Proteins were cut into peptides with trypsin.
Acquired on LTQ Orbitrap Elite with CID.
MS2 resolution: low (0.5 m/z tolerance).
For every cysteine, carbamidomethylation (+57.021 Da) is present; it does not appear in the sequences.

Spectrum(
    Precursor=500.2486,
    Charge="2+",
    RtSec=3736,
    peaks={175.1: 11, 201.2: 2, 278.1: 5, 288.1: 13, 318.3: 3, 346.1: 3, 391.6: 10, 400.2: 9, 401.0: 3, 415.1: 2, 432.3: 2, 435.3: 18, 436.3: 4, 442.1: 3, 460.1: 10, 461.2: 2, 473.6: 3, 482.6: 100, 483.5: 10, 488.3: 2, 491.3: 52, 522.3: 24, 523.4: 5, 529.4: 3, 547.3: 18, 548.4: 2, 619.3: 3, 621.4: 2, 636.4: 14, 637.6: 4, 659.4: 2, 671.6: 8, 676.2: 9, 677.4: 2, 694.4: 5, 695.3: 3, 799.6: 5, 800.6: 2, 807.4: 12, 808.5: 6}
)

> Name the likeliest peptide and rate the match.
#1 EAYNSFLR, 0.99

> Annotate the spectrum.
mz,ion
175.1,y1
288.1,y2
346.1,b3-H2O
400.2,y6 2+
435.3,y3
436.3,y3 M+1
460.1,b4-H2O
491.3,parent-H2O 2+
522.3,y4
523.4,y4 M+1
547.3,b5-H2O
619.3,y5-NH3
636.4,y5
637.6,y5 M+1
694.4,b6-H2O
799.6,y6
800.6,y6 M+1
807.4,b7-H2O

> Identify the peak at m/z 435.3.
You are looking at y3 at m/z 435.3, which corresponds to the last 3 residues (FLR), charge 1+.